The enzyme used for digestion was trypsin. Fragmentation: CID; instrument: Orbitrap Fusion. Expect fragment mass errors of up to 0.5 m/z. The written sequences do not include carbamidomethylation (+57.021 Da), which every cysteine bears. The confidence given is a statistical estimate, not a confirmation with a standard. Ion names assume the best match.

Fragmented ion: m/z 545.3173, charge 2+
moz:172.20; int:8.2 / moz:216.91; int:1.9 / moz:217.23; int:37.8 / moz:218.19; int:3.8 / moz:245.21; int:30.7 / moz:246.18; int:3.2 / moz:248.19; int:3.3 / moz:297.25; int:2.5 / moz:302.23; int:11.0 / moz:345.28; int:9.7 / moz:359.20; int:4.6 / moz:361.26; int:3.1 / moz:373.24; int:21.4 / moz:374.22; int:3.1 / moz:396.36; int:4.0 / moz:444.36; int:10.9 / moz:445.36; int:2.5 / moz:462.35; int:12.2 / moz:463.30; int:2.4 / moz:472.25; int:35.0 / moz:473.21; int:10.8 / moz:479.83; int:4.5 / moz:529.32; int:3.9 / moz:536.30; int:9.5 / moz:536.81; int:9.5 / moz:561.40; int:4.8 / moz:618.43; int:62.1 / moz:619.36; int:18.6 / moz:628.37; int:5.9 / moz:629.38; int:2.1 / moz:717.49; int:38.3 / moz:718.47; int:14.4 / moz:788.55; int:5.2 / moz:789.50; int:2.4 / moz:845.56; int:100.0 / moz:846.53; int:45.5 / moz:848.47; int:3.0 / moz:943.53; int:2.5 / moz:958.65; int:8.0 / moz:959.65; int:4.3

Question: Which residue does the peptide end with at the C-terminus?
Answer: K (lysine).

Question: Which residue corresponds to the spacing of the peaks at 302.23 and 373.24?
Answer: Observed 71.01, residue mass 71.04, matched to alanine (A).

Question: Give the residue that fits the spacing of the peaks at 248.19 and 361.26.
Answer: The residue mass of leucine or isoleucine (L/I) is 113.08, which matches the gap of 113.07.

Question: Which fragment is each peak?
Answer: y2 at 248.19; y3 at 361.26; y4 at 462.35; y5 at 561.40; y6 at 618.43; y7 at 717.49; y7(2+) at 359.20; y8 at 788.55; y9 at 845.56; y10 at 958.65; y10(2+) at 479.83; b2 at 245.21; b3 at 302.23; b4 at 373.24; b5 at 472.25; b6 at 529.32; b7 at 628.37; b10 at 943.53; a2 at 217.23; a4 at 345.28; y4-H2O or a5 at 444.36; prec-H2O(2+) at 536.30; b4 isotope at 374.22; y4 isotope at 463.30; b5 isotope at 473.21; y6 isotope at 619.36; b7 isotope at 629.38; y7 isotope at 718.47; y8 isotope at 789.50; y9 isotope at 846.53; y10 isotope at 959.65

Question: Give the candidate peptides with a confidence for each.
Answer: MLGAVGVTLTK
Est. probability: 99%
Could also be: none

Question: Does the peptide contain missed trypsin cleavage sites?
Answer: It has none.